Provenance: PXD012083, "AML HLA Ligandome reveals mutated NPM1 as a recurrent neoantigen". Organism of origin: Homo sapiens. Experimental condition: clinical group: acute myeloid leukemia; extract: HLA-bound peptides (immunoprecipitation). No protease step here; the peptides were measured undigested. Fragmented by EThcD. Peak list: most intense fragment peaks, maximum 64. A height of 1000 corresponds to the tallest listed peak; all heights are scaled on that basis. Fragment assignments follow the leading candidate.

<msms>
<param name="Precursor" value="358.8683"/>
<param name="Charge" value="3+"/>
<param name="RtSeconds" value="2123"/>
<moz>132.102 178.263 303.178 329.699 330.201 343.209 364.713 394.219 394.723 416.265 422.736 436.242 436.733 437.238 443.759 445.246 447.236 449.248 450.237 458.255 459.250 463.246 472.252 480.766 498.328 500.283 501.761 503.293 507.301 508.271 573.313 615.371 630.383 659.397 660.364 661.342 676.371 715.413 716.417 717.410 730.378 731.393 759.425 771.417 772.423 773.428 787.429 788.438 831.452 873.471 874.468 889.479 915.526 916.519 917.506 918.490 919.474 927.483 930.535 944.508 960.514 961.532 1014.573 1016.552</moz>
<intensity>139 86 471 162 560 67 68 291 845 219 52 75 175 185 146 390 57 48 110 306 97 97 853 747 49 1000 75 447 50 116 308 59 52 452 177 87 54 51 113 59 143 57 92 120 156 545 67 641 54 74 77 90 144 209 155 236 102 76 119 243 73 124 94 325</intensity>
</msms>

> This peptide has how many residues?
Number of residues: 9.

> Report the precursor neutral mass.
That works out to 1073.583 Da: (m/z − 1.00728) × 3.

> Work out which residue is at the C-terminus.
L/I, that is, leucine or isoleucine.

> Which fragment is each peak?
132.102  y1
676.371  y6
573.313  z5
773.428  z7
771.417  b6
436.733  b7^2+
472.252  b8^2+
303.178  c2
416.265  c3
503.293  c4
659.397  c5
330.201  c5^2+
788.438  c6
394.723  c6^2+
889.479  c7
445.246  c7^2+
960.514  c8
480.766  c8^2+
772.423  y7-NH3
930.535  z8+H
463.246  b8-H2O^2+
787.429  c6-H
437.238  b7^2+ isotope

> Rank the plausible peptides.
- ERLSRETAL, 99%

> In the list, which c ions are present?
c2, c3, c4, c5, c6, c7 and c8.

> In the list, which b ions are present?
b6, b7 and b8.